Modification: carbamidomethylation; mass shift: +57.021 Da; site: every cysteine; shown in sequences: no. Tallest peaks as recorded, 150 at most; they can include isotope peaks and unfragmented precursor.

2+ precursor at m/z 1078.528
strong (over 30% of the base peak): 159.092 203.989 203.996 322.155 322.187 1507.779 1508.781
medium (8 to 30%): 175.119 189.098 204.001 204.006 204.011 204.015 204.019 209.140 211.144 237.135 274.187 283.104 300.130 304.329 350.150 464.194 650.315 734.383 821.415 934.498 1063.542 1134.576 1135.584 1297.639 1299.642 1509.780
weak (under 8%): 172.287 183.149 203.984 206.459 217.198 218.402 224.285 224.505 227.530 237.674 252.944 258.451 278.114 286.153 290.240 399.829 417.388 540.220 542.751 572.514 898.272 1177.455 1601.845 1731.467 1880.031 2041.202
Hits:
1. WYNGQPIYAELSPVTDFR (confidence 99%)
Modified residues: none | Chemical formula: C101H142N24O29 | Theoretical neutral mass: 2155.0375 Da | Share of listed intensity explained: 55% | Bonds covered: 11 of 17 | Residues the ladder does not order: W1-Y2, G4-Q5, P6-I7, P13-D16
Matched peaks:
- y13, 1507.779
- y13 isotope, 1508.781
- y2, 322.187
- W immonium, 159.092
- a2, 322.155
- y11, 1297.639
- y7, 821.415
- b2, 350.150
- y10, 1134.576
- y13 2nd isotope, 1509.780
- internal NGQ, 300.130
- y9, 1063.542
- y1, 175.119
- y6, 734.383
- internal PI, 211.144
- y8, 934.498
- y10 isotope, 1135.584
- b3, 464.194
- internal YN, 278.114
- internal PI-28, 183.149

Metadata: Digestion enzyme: trypsin. Acquisition instrument: Q Exactive.